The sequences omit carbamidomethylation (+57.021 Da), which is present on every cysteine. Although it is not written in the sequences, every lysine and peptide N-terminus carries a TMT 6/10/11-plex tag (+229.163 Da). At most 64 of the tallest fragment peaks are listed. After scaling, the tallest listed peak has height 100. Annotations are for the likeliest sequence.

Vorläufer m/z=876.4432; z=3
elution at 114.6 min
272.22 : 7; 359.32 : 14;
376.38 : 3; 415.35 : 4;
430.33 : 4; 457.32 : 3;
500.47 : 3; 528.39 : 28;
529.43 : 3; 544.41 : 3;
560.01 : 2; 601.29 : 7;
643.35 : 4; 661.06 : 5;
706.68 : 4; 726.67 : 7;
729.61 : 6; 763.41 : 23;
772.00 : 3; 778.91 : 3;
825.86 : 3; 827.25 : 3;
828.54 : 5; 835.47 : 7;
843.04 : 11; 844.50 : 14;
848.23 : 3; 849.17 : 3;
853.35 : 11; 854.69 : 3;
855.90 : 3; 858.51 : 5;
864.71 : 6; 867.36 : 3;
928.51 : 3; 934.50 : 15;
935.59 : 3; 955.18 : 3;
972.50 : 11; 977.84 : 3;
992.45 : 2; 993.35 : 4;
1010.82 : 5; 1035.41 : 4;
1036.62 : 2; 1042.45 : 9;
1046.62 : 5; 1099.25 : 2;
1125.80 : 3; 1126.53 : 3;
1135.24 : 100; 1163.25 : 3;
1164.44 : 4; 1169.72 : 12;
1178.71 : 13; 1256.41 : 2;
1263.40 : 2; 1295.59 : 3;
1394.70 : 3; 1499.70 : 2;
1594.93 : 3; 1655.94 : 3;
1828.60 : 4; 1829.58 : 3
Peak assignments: 272.22 y2; 359.32 y3; 415.35 b2; 430.33 y4; 500.47 a3; 528.39 b3; 529.43 b3 isotope; 544.41 y5; 601.29 y6; 706.68 b11++; 772.00 b12++; 828.54 b13++; 835.47 b6; 844.50 y8; 934.50 b7; 935.59 b7 isotope; 972.50 y9; 1042.45 b17++; 1135.24 b19++; 1169.72 b20-H2O++; 1178.71 b20++; 1655.94 b13
Candidate: GQIPPLVTTDCMIQDQGNASPR
Assignment confidence: firm, 99%
Elemental formula: C107[13C]4H184N31[15N]O37S2
Precursor error: +1.2 ppm
Explained intensity: 60%
Cleavages seen: 13 of 21
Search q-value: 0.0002
Protein: Protein transport protein Sec24D (SEC24D, O94855)
Protein positions: 289-310
Taxon: Homo sapiens
Neutral mass: 2626.308 Da

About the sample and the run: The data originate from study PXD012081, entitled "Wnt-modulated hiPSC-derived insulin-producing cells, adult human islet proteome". Species: Homo sapiens. Sample details: run type: fraction series; material: hiPSC-derived pancreatic endocrine cells and adult pancreatic islets (mixed in TMT pool); extract: basic pH reversed-phase peptide fraction. Peptides were generated by digestion with trypsin. The instrument was Orbitrap Fusion, and the fragmentation method was CID. Fragment tolerance: 0.5 m/z.